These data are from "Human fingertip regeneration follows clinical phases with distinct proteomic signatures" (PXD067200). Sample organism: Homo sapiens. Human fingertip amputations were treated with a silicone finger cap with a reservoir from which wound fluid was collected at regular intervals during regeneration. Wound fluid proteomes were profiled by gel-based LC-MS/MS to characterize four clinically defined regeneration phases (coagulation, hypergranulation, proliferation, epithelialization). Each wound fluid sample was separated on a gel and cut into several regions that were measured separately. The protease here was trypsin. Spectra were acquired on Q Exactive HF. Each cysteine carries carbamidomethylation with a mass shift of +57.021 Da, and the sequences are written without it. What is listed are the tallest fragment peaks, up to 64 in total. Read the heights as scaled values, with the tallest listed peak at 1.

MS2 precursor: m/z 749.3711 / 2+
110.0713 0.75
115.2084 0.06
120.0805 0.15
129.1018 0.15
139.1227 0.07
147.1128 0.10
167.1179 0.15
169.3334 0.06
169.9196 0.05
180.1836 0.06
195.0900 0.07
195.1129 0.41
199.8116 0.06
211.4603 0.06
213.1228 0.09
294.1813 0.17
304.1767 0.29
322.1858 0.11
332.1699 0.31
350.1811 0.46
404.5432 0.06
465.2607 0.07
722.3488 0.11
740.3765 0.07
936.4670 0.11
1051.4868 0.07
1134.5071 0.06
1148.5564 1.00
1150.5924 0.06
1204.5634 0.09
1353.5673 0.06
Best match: [+42.0106]-LGHPDTLNQGEFK (fairly high, 85%)
PTMs: acetylation on the N-terminus; Molecular formula: C66H100N18O22; Calculated mass: 1496.7260 Da; Precursor error: +1.1 ppm; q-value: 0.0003; Protein match: Protein S100-A9 (S100A9, P06702)
Explained peaks:
147.1128,y1
294.1813,y2
722.3488,y6
936.4670,y8
1148.5564,y10
213.1228,b2
350.1811,b3
1204.5634,b11
129.1018,y1-H2O
195.1129,b2-H2O
332.1699,b3-H2O
322.1858,a3
110.0713,imm(H)
120.0805,imm(F)